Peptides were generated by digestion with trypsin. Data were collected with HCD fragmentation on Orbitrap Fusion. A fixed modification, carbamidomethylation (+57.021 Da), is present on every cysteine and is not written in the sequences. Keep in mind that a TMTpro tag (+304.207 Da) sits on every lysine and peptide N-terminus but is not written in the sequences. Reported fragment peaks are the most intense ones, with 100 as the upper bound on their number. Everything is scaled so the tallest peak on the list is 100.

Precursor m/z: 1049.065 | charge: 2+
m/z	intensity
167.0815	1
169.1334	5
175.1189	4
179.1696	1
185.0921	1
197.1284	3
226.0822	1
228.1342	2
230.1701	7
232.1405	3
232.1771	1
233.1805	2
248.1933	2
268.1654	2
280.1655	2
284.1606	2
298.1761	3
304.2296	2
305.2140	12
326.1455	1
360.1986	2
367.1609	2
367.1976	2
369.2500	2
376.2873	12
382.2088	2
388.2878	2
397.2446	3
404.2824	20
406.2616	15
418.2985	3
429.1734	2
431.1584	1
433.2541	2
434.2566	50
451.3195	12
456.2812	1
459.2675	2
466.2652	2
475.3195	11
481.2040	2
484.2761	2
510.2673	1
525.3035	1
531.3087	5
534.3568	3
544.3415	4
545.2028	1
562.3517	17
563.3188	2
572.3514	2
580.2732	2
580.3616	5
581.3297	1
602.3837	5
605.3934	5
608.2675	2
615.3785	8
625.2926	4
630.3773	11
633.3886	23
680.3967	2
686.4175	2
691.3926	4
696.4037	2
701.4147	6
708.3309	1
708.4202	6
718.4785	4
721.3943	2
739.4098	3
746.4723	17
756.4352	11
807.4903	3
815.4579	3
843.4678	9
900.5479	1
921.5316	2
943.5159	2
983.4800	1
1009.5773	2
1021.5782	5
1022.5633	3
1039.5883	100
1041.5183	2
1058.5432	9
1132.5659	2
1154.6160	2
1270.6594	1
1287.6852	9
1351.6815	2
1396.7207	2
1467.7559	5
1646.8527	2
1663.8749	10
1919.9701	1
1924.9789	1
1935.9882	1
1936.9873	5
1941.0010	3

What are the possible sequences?
EPVANQDPVSPSLVQGR
Estimated confidence: secure, 99%
Other contenders: -

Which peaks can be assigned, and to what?
1039.5883 (y(10)); 434.2566 (b(1)); 406.2616 (a(1)); 305.2140 (cleaved tag); 756.4352 (y(7)); 630.3773 (b(3)); 1663.8749 (y(16)); 843.4678 (y(8)); 1058.5432 (b(7)); 701.4147 (b(4)); 602.3837 (a(3)); 531.3087 (b(2)); 169.1334 (internal PV-CO); 1467.7559 (y(14)); 1021.5782 (y(10)-H2O); 625.2926 (internal PVANQD); 175.1189 (y(1)); 197.1284 (internal PV); 1022.5633 (y(10)-NH3); 397.2446 (internal PSLV); 298.1761 (internal PSL); 232.1405 (y(2)); 739.4098 (y(7)-NH3); 815.4579 (b(5)); 284.1606 (internal PVS); 1154.6160 (y(11)); 280.1655 (internal PSL-H2O); 943.5159 (b(6)); 1041.5183 (b(7)-NH3); 459.2675 (y(4)); 360.1986 (y(3)); 1646.8527 (y(16)-NH3); 268.1654 (internal PVA); 1396.7207 (y(13)); 228.1342 (internal VQ); 572.3514 (y(5)); 382.2088 (internal PVAN); 429.1734 (internal ANQD); 185.0921 (internal SP); 525.3035 (internal PSLVQ); 581.3297 (internal PVSPSL); 510.2673 (internal PVANQ); 167.0815 (internal SP-H2O)

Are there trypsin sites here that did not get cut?
Count: 0.

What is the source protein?
Muscarinic acetylcholine receptor M2 (Chrm2, P10980), residues 223 to 239.

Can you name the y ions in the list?
y1, y2, y3, y4, y5, y7, y8, y10, y11, y13, y14 and y16.